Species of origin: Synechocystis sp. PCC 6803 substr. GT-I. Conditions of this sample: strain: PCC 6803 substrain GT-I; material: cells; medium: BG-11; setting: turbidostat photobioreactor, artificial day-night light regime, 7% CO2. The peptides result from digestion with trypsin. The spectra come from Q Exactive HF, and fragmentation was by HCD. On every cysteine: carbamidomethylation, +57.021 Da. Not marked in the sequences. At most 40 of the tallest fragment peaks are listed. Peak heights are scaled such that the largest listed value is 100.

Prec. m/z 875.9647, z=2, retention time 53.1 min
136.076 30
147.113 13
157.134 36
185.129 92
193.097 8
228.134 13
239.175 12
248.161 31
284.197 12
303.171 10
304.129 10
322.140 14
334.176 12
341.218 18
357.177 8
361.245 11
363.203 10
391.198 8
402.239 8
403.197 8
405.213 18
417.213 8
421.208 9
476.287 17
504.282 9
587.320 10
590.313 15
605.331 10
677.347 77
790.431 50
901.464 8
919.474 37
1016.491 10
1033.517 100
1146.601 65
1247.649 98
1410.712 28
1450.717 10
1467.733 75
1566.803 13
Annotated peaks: 147.113 (y1), 248.161 (y2), 361.245 (y3), 590.313 (y5), 677.347 (y6), 790.431 (y7), 919.474 (y8), 1033.517 (y9), 1146.601 (y10), 1247.649 (y11), 1410.712 (y12), 1467.733 (y13), 1566.803 (y14), 185.129 (b2), 284.197 (b3), 341.218 (b4), 504.282 (b5), 605.331 (b6), 901.464 (y8-H2O), 1016.491 (y9-NH3), 1450.717 (y13-NH3), 587.320 (b6-H2O), 157.134 (a2), 476.287 (a5), 228.134 (internal LN), 304.129 (internal GYT-H2O), 322.140 (internal GYT), 357.177 (internal LNE), 391.198 (internal AVGY), 421.208 (internal VGYT), 136.076 (imm. Y)
ID: LAVGYTLNEISNDITK, confident
Formula: C77H127N19O27; Calculated monoisotopic mass: 1749.9149 Da; Precursor error: -0.0 ppm; Explained intensity: 91%; Bonds covered: 13 of 15; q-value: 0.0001; Taxon: Synechocystis sp.; Measured neutral mass: 1749.915 Da; Stretches of unproven order: L1-A2, N12-D13